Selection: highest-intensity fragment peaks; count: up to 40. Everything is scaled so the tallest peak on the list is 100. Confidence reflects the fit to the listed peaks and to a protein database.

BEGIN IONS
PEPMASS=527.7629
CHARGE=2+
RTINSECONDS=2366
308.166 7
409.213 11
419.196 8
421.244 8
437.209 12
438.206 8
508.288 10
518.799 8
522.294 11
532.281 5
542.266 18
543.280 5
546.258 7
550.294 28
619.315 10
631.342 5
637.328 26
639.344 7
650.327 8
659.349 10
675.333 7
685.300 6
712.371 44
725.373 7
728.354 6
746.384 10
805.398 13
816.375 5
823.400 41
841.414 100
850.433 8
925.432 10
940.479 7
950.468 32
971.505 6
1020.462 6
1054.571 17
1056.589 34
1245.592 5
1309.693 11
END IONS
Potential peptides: {"NVEGIHLSW": 0.99}
Molecular formula: C48H71N13O14
Calculated mass: 1053.5243 Da
Precursor error: -12.4 ppm
Share of listed intensity explained: 41%
Taxon: Homo sapiens
Neutral mass: 1053.511 Da
Residues the ladder does not order: G4-I5, H6-S8
What each peak is: 542.27 is y4, 712.37 is y6, 841.41 is y7, 940.48 is y8, 850.43 is b8, 823.40 is y7-H2O, 308.17 is GIH internal, 437.21 is EGIH internal

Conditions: The sample under study is from Homo sapiens. The study maps the HLA class I immunopeptidome of mesothelioma to find candidate vaccine antigens such as cancer-testis antigens, endogenous retrovirus peptides and modified peptides. This deposit holds four pleural effusion cell samples, one per patient with epithelioid mesothelioma, each analysed once; there is no control group. The sample: material: pleural effusion cells; clinical group: epithelioid malignant pleural mesothelioma; extract: HLA class I peptides (W6/32 immunoprecipitation). Was there a digestion step? No, the peptides were measured without protease treatment. Instrument used: Bruker Daltonics timsTOF series.